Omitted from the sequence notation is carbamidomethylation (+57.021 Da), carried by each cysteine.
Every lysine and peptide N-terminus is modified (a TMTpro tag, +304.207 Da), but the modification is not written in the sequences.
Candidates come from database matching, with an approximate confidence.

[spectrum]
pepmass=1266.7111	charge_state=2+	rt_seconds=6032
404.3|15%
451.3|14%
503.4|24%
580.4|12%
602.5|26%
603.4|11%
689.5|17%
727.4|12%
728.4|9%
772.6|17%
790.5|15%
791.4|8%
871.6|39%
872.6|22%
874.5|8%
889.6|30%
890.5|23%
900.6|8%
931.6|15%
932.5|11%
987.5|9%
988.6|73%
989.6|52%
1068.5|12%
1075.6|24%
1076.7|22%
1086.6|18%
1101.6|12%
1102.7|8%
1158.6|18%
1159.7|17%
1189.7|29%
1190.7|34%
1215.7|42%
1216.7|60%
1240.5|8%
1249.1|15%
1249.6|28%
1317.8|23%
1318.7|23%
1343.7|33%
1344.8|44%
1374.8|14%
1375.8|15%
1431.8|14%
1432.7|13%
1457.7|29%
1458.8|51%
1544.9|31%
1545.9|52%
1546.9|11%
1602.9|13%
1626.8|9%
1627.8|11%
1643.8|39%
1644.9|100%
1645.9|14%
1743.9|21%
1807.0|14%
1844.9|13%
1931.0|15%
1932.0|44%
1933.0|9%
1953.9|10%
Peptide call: VVVSTVWNGAGGIGGFFEK
Confidence: 99%
Elemental formula: C106[13C]14H184N24[15N]4O31; Calculated mass: 2531.4033 Da; Share of listed intensity explained: 55%; Bond coverage: 17 of 18; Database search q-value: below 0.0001; Source protein: KanY protein (KY5_6795, A0A291QK33); Residues: 105-123; Residues the ladder does not order: G9-A10
Assignments: 988.6 (y6), 989.6 (y6 13C), 1215.7 (y9), 871.6 (b6-H2O), 1643.8 (y13), 1343.7 (y11), 1544.9 (b13), 889.6 (b6), 1189.7 (b8), 1457.7 (y12), 602.5 (b3), 1075.6 (b7), 503.4 (b2), 1318.7 (b10 13C), 1317.8 (b10), 872.6 (b6-H2O 13C), 1158.6 (y8), 689.5 (b4), 772.6 (b5-H2O), 931.6 (y5), 790.5 (b5), 1931.0 (y16), 404.3 (b1), 1375.8 (b11 13C), 1431.8 (b12), 1374.8 (b11), 451.3 (y1), 1432.7 (b12 13C), 1101.6 (y7), 727.4 (y3), 580.4 (y2), 1627.8 (y13-NH3 13C), 932.5 (y5 13C), 603.4 (b3 13C), 1626.8 (y13-NH3), 874.5 (y4), 1102.7 (y7 13C), 791.4 (b5 13C)

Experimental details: The material is from Streptomyces formicae. Conditions of this sample: material: whole-cell biomass; medium: SFM agar; time: 5 days growth. The protein sample was treated with trypsin for digestion. Recorded with CID fragmentation (instrument: Orbitrap Eclipse). Low-resolution MS/MS; allow 0.5 m/z on fragment masses.